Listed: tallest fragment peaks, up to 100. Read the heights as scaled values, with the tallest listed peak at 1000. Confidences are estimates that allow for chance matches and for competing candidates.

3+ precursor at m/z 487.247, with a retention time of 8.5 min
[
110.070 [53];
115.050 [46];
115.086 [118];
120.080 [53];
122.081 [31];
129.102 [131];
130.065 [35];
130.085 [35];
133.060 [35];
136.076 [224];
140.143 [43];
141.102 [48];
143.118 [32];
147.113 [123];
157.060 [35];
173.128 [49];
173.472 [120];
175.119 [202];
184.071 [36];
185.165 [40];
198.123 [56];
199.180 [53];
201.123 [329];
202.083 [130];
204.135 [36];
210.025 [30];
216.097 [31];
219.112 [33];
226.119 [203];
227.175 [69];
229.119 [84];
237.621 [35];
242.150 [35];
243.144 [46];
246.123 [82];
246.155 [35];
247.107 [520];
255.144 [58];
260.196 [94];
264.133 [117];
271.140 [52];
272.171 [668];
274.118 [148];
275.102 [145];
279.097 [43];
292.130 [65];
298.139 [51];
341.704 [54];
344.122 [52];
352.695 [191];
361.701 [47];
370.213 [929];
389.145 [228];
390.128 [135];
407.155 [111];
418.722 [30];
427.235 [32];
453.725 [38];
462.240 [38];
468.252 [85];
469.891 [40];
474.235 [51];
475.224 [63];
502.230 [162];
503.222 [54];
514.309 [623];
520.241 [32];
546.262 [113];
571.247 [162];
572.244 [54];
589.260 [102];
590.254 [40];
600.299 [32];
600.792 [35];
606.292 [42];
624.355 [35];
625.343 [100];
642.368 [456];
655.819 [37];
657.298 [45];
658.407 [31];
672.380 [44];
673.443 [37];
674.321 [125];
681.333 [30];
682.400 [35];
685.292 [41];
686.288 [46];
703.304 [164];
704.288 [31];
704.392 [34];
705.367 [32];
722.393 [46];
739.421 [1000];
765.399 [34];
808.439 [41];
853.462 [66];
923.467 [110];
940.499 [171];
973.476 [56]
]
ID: QYDISNPQK(gg)PR - secure
Modifications: a diglycine remnant of ubiquitin on K9
Formula: C62H98N20O21
Backbone bonds with an ion: 9 of 10
Measured neutral mass: 1458.719 Da
Labelled peaks:
  136.076 immonium Y
  173.128 int(IS-CO)
  175.119 y1
  184.071 int(SN-H2O)
  198.123 int(PQ-CO)
  201.123 int(IS)
  202.083 int(SN)
  226.119 int(PQ)
  229.119 int(DI)
  255.144 y2-NH3
  264.133 a2
  272.171 y2
  274.118 b2-H2O
  275.102 b2-NH3
  279.097 int(YD)
  292.130 b2
  361.701 y5-NH3(2+)
  370.213 y5(2+)
  389.145 b3-H2O
  390.128 b3-NH3
  407.155 b3
  418.722 y6-NH3(2+)
  427.235 y6(2+)
  462.240 y7-NH3(2+)
  502.230 b4-H2O
  514.309 y3
  520.241 b4
  589.260 b5-H2O
  624.355 y4-H2O
  625.343 y4-NH3
  642.368 y4
  703.304 b6-H2O
  704.288 b6-NH3
  722.393 y5-NH3
  739.421 y5
  853.462 y6
  923.467 y7-NH3
  940.499 y7

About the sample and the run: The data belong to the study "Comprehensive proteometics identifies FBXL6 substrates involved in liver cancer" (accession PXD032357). This sample is of Mus musculus origin. Sample details: material: liver tissue; health: tumour-adjacent tissue. Enzyme used for proteolysis: trypsin. MS instrument: Orbitrap Fusion | fragmentation: HCD.